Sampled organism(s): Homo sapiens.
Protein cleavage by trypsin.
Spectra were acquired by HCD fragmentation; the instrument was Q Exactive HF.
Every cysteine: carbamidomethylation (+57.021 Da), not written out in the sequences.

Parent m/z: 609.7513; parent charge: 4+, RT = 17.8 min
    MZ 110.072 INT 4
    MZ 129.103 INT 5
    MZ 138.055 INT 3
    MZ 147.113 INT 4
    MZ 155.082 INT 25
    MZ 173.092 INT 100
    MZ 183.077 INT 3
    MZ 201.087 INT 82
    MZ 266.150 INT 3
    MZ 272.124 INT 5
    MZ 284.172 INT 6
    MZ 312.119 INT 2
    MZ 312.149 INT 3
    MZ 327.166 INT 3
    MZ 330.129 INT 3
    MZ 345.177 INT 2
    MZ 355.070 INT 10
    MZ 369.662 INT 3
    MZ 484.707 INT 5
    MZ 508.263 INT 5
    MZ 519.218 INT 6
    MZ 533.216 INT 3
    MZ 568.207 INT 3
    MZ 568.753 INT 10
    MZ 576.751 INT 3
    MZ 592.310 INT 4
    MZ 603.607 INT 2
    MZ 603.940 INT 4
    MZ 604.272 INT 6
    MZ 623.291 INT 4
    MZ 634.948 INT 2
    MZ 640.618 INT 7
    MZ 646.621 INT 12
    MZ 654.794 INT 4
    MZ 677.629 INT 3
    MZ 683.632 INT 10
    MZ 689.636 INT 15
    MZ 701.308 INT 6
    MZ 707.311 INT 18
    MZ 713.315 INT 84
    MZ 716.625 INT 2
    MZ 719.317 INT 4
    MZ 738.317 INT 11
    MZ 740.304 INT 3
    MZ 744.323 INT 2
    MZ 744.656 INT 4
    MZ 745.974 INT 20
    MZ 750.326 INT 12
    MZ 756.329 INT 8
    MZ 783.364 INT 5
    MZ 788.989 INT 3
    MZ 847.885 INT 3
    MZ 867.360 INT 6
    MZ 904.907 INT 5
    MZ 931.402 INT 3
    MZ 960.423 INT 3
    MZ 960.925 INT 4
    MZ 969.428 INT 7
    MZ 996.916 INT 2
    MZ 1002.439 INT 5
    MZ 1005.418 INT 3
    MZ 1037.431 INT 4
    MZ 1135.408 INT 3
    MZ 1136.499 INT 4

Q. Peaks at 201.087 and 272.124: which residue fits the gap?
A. The step is 71.037; alanine (A) has residue mass 71.037 and matches it.

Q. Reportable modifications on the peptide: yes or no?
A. Yes, report phosphorylation on S13.

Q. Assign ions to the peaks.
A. y1+ +K at 147.11, y2+ +H at 284.17, y4+ +SH at 508.26, y5+ +D at 623.29, y5++ at 312.15, y6+ +D at 738.32, y6++ at 369.66, y7+ +E at 867.36, y8++ +T at 484.71, y9+ +S[Phospho] at 1135.41, y9++ at 568.21, y19+++ at 745.97, y20+++ +E at 788.99, b2+ +AE at 201.09, b3+ +A at 272.12, y1-H2O+ at 129.10, y9-H3PO4+ at 1037.43, y9-H3PO4++ at 519.22, y10-H3PO4+ at 1136.50, y10-H3PO4++ at 568.75, y11-H3PO4++ at 604.27, y12-H3PO4++ at 654.79, y13-H3PO4++ at 719.32, y14-H3PO4++ at 783.36, y15-H3PO4++ at 847.89, y16-H3PO4++ at 904.91, y17-H3PO4++ at 969.43, b2-H2O+ at 183.08, a2+ at 173.09, internal-EAE-H2O at 312.12, internal-EAE at 330.13, imm(H) at 110.07

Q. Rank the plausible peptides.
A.
  AEAEENEKETAVS[Phospho]TEDDSHHK (95%)

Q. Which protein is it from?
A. SPARC-like protein 1 (SPARCL1, Q14515), residues 47 to 67.